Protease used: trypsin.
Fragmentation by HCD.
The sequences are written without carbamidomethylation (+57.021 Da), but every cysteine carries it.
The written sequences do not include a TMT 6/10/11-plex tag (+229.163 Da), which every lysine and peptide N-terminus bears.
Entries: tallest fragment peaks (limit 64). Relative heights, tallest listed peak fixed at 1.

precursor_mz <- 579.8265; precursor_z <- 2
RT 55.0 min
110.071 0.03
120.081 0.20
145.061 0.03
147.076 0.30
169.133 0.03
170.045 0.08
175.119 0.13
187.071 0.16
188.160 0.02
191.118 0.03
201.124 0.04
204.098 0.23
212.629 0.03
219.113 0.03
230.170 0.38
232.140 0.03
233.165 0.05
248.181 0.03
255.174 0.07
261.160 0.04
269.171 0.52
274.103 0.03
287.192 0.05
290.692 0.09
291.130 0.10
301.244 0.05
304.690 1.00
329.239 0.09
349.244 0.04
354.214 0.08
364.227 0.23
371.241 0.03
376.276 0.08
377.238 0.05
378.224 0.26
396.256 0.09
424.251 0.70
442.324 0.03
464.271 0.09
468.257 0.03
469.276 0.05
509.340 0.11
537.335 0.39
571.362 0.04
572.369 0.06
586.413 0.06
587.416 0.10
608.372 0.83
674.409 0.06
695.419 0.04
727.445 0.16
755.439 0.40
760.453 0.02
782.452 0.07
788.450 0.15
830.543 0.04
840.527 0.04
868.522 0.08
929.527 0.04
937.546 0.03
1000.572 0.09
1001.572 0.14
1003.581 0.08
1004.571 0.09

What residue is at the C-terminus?
Residue: glutamine (Q).

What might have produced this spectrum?
GHLAFLSGQ
Posterior probability: 99%

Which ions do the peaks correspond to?
304.69: b4^2+
608.37: b4
424.25: b2
755.44: b5
537.34: b3
230.17: cleaved tag
147.08: y1
378.22: b5^2+
204.10: y2
120.08: F immonium
727.45: a5
187.07: y2-NH3
509.34: a3
291.13: y3
396.26: a2
868.52: b6
233.17: int FL-CO
287.19: b1
469.28: b7-H2O^2+
261.16: int FL
201.12: int LS
840.53: a6
937.55: b7-H2O
110.07: H immonium
191.12: int AF-CO
145.06: int SG
274.10: y3-NH3
219.11: int AF

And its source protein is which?
Cleavage and polyadenylation specificity factor subunit 4 (CPSF4, O95639, Homo sapiens), residues 261 to 269 (other genes whose proteins hold it: 1).

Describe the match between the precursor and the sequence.
Compared with the calculated m/z (579.8271), the error amounts to -1.0 ppm.

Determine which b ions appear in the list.
b1, b2, b3, b4, b5 and b6.